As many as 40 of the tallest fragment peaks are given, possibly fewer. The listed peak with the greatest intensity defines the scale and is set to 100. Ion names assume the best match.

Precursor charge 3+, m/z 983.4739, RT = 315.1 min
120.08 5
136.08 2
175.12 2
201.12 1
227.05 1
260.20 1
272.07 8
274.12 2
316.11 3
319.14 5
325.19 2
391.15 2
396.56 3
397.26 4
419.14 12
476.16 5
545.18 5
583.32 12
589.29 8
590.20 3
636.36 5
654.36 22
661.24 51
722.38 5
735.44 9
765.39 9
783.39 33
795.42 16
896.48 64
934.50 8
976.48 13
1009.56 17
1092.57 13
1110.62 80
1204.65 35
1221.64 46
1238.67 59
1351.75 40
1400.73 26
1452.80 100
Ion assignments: 1452.80 (y13) | 1110.62 (y10) | 896.48 (y8) | 1238.67 (y11) | 661.24 (b6-NH3) | 1221.64 (y11-NH3) | 1351.75 (y12) | 783.39 (y7) | 654.36 (y6) | 1009.56 (y9) | 419.14 (b3-NH3) | 583.32 (y5) | 765.39 (y7-H2O) | 272.07 (b2-NH3) | 319.14 (FGN internal) | 476.16 (b4-NH3) | 120.08 (imm. F) | 636.36 (y6-H2O) | 397.26 (y3) | 590.20 (b5-NH3) | 316.11 (EGE internal) | 260.20 (y2) | 201.12 (VT internal)
Proposed peptide: C[Carbamidomethyl]QFGNATSSEGEEVTLQTLLEAGEHLK
Estimated probability: 90%
Close rivals: none in contention
Calculated mass: 2947.3869 Da
Order not fixed by the main ion series: C1-V14, G23-E24, L26-K27

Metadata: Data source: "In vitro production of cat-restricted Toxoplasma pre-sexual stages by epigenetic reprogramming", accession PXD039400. Species listed for the study: Homo sapiens and Toxoplasma gondii RH. The sample: strain: RH AP2XII-1 mAID / AP2XI-2 mAID; material: infected human foreskin fibroblast cells; genotype: AP2XII-1 and AP2XI-2 conditional double knockdown (auxin-inducible degron); treatment: indole-3-acetic acid (AP2 depletion); time: 48 h; medium: DMEM with 10% fetal bovine serum. Protein digestion was performed with trypsin. What were the spectra measured on? Q Exactive HF.